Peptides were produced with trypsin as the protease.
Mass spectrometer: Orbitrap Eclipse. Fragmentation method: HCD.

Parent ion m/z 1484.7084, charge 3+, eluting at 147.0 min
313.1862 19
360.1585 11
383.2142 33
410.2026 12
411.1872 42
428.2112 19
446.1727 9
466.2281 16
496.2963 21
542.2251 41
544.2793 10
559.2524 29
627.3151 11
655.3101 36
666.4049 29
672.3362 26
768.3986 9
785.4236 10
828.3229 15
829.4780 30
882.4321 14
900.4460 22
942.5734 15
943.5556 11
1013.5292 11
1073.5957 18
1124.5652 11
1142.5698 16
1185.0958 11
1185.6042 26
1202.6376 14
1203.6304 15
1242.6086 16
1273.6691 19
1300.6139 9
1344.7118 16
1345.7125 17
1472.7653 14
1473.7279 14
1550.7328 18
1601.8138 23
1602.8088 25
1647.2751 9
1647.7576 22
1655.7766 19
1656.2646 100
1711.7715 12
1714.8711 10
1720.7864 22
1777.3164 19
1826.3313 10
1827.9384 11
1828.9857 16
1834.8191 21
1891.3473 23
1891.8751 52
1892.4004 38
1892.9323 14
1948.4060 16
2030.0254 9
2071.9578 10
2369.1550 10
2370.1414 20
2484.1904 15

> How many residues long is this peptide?
Number of residues: 39.

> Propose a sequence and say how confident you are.
QALDMILDLEPDEELEDNPNQSDLIEQAAEMLYGLIHAR (0.99)

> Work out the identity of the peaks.
ion	m/z
b(3)	313.19
LDM internal	360.16
y(3)	383.21
b(4)-H2O	410.20
b(4)-NH3	411.19
b(4)	428.21
y(4)	496.30
b(5)-NH3	542.23
b(5)	559.25
b(6)-NH3	655.31
y(6)	666.40
b(6)	672.34
b(7)-NH3	768.40
b(7)	785.42
y(7)	829.48
b(8)-H2O	882.43
b(8)	900.45
b(9)	1013.53
y(9)	1073.60
b(10)-H2O	1124.57
b(10)	1142.57
y(21)++	1185.10
y(10)-NH3	1185.60
y(10)	1202.64
y(10) iso1	1203.63
y(11)	1273.67
y(12)	1344.71
y(12) iso1	1345.71
y(13)	1472.77
y(14)	1601.81
y(14) iso1	1602.81
y(29)-NH3++	1647.28
y(29)++	1655.78
y(30)-NH3++	1711.77
y(15)	1714.87
y(18)	2030.03
y(21)	2369.16
y(21) iso1	2370.14

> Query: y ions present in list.
y3, y4, y6, y7, y9, y10, y11, y12, y13, y14, y15, y18, y21 and y29.